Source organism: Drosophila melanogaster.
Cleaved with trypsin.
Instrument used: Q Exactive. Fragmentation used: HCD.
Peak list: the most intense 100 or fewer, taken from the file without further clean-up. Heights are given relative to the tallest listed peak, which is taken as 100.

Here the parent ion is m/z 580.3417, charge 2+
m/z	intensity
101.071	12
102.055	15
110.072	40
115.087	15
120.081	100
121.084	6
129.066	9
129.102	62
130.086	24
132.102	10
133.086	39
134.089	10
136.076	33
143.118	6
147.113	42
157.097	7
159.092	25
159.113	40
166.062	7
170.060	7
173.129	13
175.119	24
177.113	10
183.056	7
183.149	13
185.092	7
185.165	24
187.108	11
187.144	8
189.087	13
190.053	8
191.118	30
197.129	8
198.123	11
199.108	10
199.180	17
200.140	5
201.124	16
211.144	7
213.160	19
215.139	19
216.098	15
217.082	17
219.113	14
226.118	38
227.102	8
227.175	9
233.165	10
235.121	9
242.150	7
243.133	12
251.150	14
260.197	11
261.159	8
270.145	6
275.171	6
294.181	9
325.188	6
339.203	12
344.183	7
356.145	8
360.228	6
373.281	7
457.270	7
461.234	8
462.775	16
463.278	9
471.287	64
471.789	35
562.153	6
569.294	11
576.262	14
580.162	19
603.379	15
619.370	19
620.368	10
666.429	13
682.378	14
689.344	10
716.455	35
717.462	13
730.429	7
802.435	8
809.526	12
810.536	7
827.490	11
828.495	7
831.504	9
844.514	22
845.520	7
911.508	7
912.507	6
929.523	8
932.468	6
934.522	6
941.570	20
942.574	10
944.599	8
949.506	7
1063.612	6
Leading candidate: FAPQLTELLK
Confidence: 99%
Calculated monoisotopic mass: 1158.6649 Da | Precursor error: +3.4 ppm | Explained intensity: 41% | Taxon: Drosophila melanogaster
Interpreted peaks: immonium Q 101.07, immonium E 102.06, immonium F 120.08, immonium F isotope 121.08, y1-H2O+ 129.10, y1-NH3+ 130.09, y1+ 147.11, a2+ 191.12, b2+ 219.11, y2+ 260.20, internal PQL 339.20, internal LTE 344.18, y3+ 373.28, y8-NH3++ 462.78, y8-NH3++ isotope 463.28, y8++ 471.29, y8++ isotope 471.79, internal PQLTE 569.29, internal PQLTEL 682.38, y6+ 716.46, y6+ isotope 717.46, y7-NH3+ 827.49, y7-NH3+ isotope 828.50, y7+ 844.51, y7+ isotope 845.52, y8+ 941.57, y8+ isotope 942.57